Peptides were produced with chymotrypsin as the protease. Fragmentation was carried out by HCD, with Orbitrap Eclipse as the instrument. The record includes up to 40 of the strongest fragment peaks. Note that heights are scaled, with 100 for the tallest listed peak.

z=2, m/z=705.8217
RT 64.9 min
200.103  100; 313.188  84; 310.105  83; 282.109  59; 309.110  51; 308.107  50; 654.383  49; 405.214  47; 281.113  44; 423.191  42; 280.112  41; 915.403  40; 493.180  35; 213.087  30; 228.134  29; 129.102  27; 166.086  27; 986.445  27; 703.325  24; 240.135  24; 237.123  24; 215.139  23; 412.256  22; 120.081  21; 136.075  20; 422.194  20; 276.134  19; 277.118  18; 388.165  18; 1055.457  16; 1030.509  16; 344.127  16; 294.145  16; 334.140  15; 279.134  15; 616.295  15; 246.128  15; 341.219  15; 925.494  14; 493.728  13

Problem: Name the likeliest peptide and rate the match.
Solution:
1. LAMHYSPDASTAF - 0.99

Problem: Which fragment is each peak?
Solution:
- y1 +F, 166.086
- y2 +A, 237.123
- b5, 616.295
- b6 +S, 703.325
- b8 +PD, 915.403
- b9 +A, 986.445
- b9++, 493.728
- b10-H2O, 1055.457
- Imm-F, 120.081
- Imm-Y, 136.075

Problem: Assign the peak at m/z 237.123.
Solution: The annotation at m/z 237.123 is y2, which stands for the last 2 residues (AF), charge 1+.

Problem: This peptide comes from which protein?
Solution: Cytochrome b (MT-CYB, P00156), residues 51 to 63.